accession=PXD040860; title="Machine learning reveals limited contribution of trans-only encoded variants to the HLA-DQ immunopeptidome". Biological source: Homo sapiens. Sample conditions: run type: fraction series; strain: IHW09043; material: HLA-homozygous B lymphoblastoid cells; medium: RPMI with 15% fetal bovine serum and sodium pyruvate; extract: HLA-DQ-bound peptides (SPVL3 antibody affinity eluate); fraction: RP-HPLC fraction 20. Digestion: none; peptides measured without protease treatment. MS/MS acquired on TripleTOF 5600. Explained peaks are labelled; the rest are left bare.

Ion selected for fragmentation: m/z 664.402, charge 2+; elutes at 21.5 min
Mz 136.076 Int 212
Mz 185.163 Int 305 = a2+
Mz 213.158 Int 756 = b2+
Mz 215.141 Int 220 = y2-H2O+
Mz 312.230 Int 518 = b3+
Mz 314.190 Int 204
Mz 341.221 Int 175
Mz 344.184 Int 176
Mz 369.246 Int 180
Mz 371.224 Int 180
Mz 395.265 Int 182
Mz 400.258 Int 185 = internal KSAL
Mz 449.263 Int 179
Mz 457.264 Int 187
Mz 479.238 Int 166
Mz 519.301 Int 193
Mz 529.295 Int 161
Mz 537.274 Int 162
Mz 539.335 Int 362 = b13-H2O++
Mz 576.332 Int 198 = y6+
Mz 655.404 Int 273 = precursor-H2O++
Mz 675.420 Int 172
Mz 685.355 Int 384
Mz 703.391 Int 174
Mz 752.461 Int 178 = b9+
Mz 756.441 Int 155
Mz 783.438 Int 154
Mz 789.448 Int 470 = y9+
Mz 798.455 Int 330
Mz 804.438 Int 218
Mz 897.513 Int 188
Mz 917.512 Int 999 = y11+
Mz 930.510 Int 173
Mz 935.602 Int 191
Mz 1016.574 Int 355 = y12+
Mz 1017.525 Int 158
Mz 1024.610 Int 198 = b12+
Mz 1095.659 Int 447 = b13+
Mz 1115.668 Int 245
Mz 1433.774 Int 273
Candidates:
1. LVVVGAGGVGKSALT: 99%
Chemical formula: C59H106N16O18
Matched intensity: 51%
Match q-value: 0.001
Neutral mass: 1326.789 Da
Order not fixed by the main ion series: L1-V2, G5-A6, G7-V9, G10-S12, L14-T15